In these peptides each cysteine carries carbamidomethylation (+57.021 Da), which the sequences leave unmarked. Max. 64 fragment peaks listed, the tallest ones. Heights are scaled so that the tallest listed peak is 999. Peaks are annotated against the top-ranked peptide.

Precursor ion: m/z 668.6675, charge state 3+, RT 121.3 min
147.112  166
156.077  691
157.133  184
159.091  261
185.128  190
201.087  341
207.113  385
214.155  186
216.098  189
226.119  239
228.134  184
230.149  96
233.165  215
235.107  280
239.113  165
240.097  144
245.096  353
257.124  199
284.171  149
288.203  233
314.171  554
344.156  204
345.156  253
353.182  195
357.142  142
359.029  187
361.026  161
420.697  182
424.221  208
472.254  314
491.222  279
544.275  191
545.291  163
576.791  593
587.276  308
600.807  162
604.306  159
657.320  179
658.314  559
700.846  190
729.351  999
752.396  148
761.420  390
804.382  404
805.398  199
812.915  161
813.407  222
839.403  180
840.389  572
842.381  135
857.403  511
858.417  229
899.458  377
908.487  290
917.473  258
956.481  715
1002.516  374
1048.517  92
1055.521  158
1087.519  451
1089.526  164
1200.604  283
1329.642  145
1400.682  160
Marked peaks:
| m/z | ion |
|---|---|
| 156.077 | y1 |
| 157.133 | int IA-CO |
| 185.128 | int IA |
| 201.087 | int AE |
| 207.113 | a2 |
| 216.098 | int SQ |
| 228.134 | int VQ |
| 230.149 | int TK |
| 235.107 | b2 |
| 257.124 | int QQ |
| 284.171 | y2 |
| 314.171 | int IAE |
| 344.156 | int SQQ |
| 345.156 | b3-H2O |
| 420.697 | y8-NH3²⁺ |
| 472.254 | y4 |
| 491.222 | b4 |
| 587.276 | y5 |
| 600.807 | y11²⁺ |
| 604.306 | b5 |
| 658.314 | y6 |
| 700.846 | y13²⁺ |
| 729.351 | y7 |
| 804.382 | b7 |
| 812.915 | y15-NH3²⁺ |
| 839.403 | y8-H2O |
| 840.389 | y8-NH3 |
| 857.403 | y8 |
| 899.458 | b8-H2O |
| 917.473 | b8 |
| 956.481 | y9 |
| 1048.517 | b9 |
| 1087.519 | y10 |
| 1200.604 | y11 |
| 1329.642 | y12 |
| 1400.682 | y13 |
Shortlist:
1. FSQQIAELMVQAADSTKH - high
PTMs: none | Theoretical neutral mass: 2002.9782 Da | Precursor mass error: +1.2 ppm | Bonds covered: 14 of 17 | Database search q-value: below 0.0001 | From protein: Chaperone protein HtpG (htpG, P61184) | Location: 608-625 | Taxon: Bdellovibrio bacteriovorus | Order not shown by the fragments: F1-S2, S15-T16

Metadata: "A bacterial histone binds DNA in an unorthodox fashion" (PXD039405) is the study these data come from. The digestion used trypsin. Fragmentation by HCD.